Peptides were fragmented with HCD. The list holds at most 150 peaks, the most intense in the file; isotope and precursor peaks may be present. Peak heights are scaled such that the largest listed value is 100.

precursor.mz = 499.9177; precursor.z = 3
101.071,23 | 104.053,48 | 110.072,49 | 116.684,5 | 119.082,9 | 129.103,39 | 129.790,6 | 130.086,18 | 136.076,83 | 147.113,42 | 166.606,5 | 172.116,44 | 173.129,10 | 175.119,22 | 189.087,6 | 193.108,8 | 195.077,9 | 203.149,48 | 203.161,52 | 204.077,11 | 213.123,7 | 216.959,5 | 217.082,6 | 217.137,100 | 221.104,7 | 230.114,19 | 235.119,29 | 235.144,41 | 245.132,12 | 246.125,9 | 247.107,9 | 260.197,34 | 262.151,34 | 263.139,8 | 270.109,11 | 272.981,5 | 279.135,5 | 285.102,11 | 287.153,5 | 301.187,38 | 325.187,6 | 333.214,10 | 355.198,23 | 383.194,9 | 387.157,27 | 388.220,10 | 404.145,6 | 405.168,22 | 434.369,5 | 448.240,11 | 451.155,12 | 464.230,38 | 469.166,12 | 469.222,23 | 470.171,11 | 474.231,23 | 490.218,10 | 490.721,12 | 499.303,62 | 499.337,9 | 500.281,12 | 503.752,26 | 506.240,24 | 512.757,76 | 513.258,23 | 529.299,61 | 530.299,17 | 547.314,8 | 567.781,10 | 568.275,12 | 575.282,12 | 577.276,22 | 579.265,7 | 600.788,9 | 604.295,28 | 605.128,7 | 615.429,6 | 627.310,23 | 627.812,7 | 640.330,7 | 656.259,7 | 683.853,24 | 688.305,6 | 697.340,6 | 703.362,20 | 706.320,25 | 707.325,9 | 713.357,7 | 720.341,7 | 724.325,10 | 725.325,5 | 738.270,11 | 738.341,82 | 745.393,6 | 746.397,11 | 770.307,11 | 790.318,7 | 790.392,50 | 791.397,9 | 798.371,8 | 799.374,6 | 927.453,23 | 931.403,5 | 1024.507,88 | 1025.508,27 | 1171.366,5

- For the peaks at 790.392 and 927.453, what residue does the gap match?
  The difference is 137.061, which corresponds to histidine (H), residue mass 137.059.

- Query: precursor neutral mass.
  Computed: 1496.731 Da. Method: (m/z − 1.00728) × 3.

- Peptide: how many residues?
  It contains 14 residues.

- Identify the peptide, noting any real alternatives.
  MLTQPHSVSESPGK
How sure: 0.99

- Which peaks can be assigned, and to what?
  * 101.071 = imm. Q
* 104.053 = imm. M
* 110.072 = imm. H
* 129.103 = y1-H2O
* 130.086 = y1-NH3
* 147.113 = y1
* 217.137 = a2
* 245.132 = b2
* 301.187 = y3
* 388.220 = y4
* 464.230 = y9²⁺
* 503.752 = y10-H2O²⁺
* 512.757 = y10²⁺
* 513.258 = y10²⁺ iso1
* 567.781 = y11-H2O²⁺
* 568.275 = y11-NH3²⁺
* 604.295 = y6
* 627.310 = y12²⁺
* 627.812 = y12²⁺ iso1
* 683.853 = y13²⁺
* 703.362 = y7
* 790.392 = y8
* 791.397 = y8 iso1
* 927.453 = y9
* 1024.507 = y10
* 1025.508 = y10 iso1

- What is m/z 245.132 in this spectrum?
  m/z 245.132 = b2; the first 2 residues (ML), charge 1+.

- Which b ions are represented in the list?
  b2.